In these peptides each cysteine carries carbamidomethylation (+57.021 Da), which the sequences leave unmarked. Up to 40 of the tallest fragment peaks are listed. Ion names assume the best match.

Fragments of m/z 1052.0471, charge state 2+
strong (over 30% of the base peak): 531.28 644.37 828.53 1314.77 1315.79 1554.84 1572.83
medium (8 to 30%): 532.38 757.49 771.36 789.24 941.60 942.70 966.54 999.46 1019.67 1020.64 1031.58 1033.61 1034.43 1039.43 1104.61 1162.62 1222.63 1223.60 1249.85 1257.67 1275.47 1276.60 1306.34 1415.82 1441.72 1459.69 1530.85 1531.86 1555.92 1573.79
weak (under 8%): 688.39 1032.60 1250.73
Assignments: y5 (531.28), y5 13C (532.38), y6 (644.37), b7 (688.39), y7 (757.49), b8-H2O (771.36), b8 (789.24), y8 (828.53), y9 (941.60), y9 13C (942.70), b10 (999.46), y10 (1104.61), b11 (1162.62), b12-H2O (1257.67), b12 (1275.47), b12 13C (1276.60), y12 (1314.77), y12 13C (1315.79), y13 (1415.82), b14-H2O (1441.72), b14 (1459.69), y14 (1530.85), y14 13C (1531.86), b15-H2O (1554.84), b15-H2O 13C (1555.92), b15 (1572.83), b15 13C (1573.79)
Candidates, best first:
1. TVDEGADTPIYLALLPEGTK (strong)
PTMs: none
Chemical formula: C94H151N21O33
Theoretical neutral mass: 2102.0783 Da
Mass error: +0.6 ppm
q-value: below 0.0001
Protein: carbonyl reductase (NADPH) (CGI_10018525, K1RCR8)
Position in protein: 240-259
Taxon: Magallana gigas
Order not fixed by the main ion series: T1-A6, P9-I10, P16-K20

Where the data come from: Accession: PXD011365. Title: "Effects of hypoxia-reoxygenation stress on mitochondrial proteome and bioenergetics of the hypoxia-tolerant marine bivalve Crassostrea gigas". The sample was obtained from Magallana gigas. Sample conditions: material: gill mitochondria; extract: phosphoprotein-enriched mitochondrial proteins. Cleavage enzyme: trypsin. Expect fragment mass errors of up to 0.5 m/z.